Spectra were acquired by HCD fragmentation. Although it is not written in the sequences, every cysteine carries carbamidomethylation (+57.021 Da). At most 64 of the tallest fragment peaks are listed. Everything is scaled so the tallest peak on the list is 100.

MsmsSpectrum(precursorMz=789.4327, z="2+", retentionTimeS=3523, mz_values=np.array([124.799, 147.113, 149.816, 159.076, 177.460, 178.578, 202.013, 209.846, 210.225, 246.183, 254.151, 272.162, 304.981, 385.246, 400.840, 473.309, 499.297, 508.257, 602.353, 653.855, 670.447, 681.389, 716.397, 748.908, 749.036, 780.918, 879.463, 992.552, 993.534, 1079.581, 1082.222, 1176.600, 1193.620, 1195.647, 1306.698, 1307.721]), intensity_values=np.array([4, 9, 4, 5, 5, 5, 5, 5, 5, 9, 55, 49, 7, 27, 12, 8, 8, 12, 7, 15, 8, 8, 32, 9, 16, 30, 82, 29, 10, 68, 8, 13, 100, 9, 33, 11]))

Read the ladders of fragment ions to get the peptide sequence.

Precursor m/z = 789.4327, charge = 2+, neutral mass = 1576.851 Da.

Here is the y series, read from the C-terminus and starting from water plus a proton (19.018):
y1 147.113: +128.095 = K
y2 246.183: +99.070 = V
y4 473.309: +227.126 = a gap that may be A + R, or L/I + N, or Q + V (this step gives no order)
y5 602.353: +129.044 = E
y6 716.397: +114.044 = N
y7 879.463: +163.066 = Y
y8 992.552: +113.089 = L/I
y9 1079.581: +87.029 = S
y10 1193.620: +114.039 = N
y11 1306.698: +113.078 = L/I
End of the y ladder to MH+: 271.16 = a gap of unknown composition

b ions, from the N-terminus, starting at a proton (1.007):
b2 159.076: +158.069 = a gap that may be A + S, or G + T (this step gives no order)
b3 272.162: +113.086 = L/I
b4 385.246: +113.084 = L/I
b5 499.297: +114.051 = N

Together the steps give {158.069}LLNSLYNE{227.126}VK, with each open stretch written as its mass. L is written for L/I.

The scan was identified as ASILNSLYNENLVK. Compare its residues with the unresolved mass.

158.069 Da is AS, whose residues add up to 158.069.
227.126 Da is NL, whose residues add up to 227.127.
Its calculated mass is 1576.846 Da, and the precursor gives 1576.851.

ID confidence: 99%
Interpreted peaks:
1193.620 → y10
879.463 → y7
1079.581 → y9
254.151 → b3-H2O
272.162 → b3
1306.698 → y11
716.397 → y6
780.918 → precursor-NH3^2
992.552 → y8
385.246 → b4
653.855 → y11^2
1176.600 → y10-NH3
246.183 → y2
147.113 → y1
499.297 → b5
681.389 → b7-H2O
473.309 → y4
602.353 → y5
159.076 → b2